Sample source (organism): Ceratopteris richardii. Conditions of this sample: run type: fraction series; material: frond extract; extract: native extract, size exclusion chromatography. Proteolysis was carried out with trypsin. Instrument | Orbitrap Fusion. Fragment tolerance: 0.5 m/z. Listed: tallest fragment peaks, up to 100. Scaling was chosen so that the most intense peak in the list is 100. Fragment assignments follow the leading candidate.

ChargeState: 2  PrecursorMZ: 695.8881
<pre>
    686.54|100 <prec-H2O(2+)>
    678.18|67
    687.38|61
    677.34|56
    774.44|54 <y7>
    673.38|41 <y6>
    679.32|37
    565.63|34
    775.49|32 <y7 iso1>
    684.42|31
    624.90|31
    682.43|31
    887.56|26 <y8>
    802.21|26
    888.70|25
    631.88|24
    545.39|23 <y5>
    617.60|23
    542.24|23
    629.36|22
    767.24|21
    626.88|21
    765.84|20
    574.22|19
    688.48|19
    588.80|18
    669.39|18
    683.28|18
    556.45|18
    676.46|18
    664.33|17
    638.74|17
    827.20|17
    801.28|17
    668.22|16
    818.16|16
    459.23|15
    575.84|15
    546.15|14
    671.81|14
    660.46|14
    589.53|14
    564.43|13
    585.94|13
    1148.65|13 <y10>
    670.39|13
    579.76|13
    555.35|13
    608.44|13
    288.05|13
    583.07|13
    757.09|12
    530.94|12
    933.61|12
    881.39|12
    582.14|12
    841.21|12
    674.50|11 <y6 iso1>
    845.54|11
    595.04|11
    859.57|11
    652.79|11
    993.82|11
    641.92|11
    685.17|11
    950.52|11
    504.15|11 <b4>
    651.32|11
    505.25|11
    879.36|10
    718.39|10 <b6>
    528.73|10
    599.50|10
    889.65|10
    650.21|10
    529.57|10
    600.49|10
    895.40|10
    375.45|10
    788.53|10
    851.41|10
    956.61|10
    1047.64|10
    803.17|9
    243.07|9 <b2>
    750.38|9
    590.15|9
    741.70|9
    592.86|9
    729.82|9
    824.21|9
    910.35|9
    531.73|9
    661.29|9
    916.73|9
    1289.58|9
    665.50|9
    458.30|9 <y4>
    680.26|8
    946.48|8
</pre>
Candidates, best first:
1) IENFITQSAVIR | very strong
Modified residues: none | Formula: C62H103N17O19 | Calculated monoisotopic mass: 1389.7616 Da | Matched intensity: 19% | Bonds covered: 6 of 11 | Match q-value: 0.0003 | Measured neutral mass: 1389.762 Da | Order not fixed by the main ion series: I1-E2, N3-F4, A9-R12